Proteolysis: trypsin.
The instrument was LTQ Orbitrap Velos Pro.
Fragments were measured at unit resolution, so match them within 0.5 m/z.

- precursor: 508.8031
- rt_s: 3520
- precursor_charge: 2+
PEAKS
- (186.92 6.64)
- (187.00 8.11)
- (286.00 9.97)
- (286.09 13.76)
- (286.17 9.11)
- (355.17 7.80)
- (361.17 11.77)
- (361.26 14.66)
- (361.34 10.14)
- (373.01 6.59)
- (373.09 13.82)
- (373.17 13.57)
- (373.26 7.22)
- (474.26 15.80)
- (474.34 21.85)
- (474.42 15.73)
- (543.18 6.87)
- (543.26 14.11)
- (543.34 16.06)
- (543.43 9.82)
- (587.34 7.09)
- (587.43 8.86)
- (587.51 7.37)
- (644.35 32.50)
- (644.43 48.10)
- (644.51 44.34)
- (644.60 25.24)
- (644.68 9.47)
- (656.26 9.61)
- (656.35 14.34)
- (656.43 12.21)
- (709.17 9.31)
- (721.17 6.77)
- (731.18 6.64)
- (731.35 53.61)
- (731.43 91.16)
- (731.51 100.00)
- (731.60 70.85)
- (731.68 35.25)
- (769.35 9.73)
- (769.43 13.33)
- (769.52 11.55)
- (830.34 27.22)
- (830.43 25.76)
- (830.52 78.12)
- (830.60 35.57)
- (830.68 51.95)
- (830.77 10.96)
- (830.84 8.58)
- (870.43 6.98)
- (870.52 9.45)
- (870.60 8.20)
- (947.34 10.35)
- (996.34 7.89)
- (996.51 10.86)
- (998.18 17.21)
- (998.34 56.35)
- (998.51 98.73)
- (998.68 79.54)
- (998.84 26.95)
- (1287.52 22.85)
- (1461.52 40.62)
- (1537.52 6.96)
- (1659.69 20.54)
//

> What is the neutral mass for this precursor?
1015.592 Da, found by subtracting 1.00728 from the m/z and multiplying the difference by 2.

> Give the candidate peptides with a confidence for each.
ADVSGIILTK - 99%

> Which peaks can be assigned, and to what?
361.26 y3, 474.34 y4, 587.43 y5, 644.43 y6, 731.51 y7, 830.52 y8, 187.00 b2, 286.09 b3, 373.09 b4, 543.34 b6, 656.35 b7, 769.43 b8, 870.52 b9, 355.17 b4-H2O

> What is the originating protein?
Signal recognition particle receptor FtsY (ftsY, Q6MTB9, Mycoplasma mycoides), residues 334 to 343.